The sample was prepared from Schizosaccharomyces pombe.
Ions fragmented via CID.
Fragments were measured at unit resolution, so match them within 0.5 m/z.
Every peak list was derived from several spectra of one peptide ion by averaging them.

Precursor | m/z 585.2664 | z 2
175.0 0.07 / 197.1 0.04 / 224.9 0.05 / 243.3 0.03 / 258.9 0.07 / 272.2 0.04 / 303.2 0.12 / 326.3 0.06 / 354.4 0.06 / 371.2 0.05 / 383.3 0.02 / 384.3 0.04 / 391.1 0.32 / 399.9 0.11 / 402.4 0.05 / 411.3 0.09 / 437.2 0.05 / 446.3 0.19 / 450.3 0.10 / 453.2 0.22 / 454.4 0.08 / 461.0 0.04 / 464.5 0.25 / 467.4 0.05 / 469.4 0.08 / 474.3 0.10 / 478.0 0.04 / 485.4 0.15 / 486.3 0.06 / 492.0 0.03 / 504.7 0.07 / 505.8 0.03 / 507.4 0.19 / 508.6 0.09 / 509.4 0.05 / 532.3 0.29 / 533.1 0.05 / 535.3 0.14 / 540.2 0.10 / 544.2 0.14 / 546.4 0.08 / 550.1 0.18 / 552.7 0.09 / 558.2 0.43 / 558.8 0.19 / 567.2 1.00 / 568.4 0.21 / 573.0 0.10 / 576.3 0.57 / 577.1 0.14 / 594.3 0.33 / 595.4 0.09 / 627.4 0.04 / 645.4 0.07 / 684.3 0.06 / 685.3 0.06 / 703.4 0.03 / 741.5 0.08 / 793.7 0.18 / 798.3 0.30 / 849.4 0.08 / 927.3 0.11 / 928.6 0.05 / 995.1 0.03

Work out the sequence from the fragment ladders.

Precursor (2+) at m/z 585.2664: neutral mass 1168.518 Da.

With water plus a proton (19.018) as the starting point, the y ladder from the C-terminus reads:
y1 175.0: +156.0 = R
y2 303.2: +128.2 = K/Q
y3 450.3: +147.1 = F
y4 507.4: +57.1 = G
y5 594.3: +86.9 = S
y6 741.5: +147.2 = a mass that would fit F, or M(+15.99)
y7 798.3: +56.8 = G
y8 927.3: +129.0 = E
Taking the last y ion from MH+ leaves 242.2 = a gap consistent with E + L/I, or K/Q + N

Combined: [242.2]EG[147.2]SGF(K/Q)R. These steps give only the mass of each gap.

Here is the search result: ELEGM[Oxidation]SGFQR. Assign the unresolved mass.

EL weighs 242.127, for the gap of 242.2.
M[Oxidation] weighs 147.035, for the gap of 147.2.
Its calculated mass is 1168.518 Da, and the precursor gives 1168.518.

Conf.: near certain
Fragment matches: y1 at 175.0; b2 at 243.3; y2 at 303.2; y6^2 at 371.2; y7^2 at 399.9; b4-H2O at 411.3; y3 at 450.3; y8^2 at 464.5; y4 at 507.4; b5-H2O at 558.2; y5 at 594.3; y5 isotope at 595.4; b6-H2O at 645.4; y6 at 741.5; y7 at 798.3; b8-H2O at 849.4; y8 at 927.3